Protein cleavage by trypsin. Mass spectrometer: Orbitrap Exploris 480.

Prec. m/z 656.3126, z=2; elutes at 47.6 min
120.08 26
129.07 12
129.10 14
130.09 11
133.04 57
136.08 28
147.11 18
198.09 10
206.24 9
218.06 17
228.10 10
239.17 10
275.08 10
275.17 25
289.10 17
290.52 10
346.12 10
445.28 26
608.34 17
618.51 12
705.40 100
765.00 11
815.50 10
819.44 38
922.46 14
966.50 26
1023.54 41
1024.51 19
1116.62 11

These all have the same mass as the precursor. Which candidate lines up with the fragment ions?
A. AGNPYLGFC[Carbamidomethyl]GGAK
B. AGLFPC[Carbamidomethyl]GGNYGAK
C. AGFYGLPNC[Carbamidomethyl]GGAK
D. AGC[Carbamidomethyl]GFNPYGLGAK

D, AGC[Carbamidomethyl]GFNPYGLGAK.

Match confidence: 0.99
Matched peaks:
- immonium F, 120.08
- b2, 129.07
- y1-H2O, 129.10
- y1-NH3, 130.09
- immonium C(cam), 133.04
- immonium Y, 136.08
- y1, 147.11
- GC[Carbamidomethyl] internal, 218.06
- GC[Carbamidomethyl]G internal, 275.08
- y3, 275.17
- b3, 289.10
- b4, 346.12
- y5, 445.28
- y6, 608.34
- y7, 705.40
- y8, 819.44
- y9, 966.50
- y10, 1023.54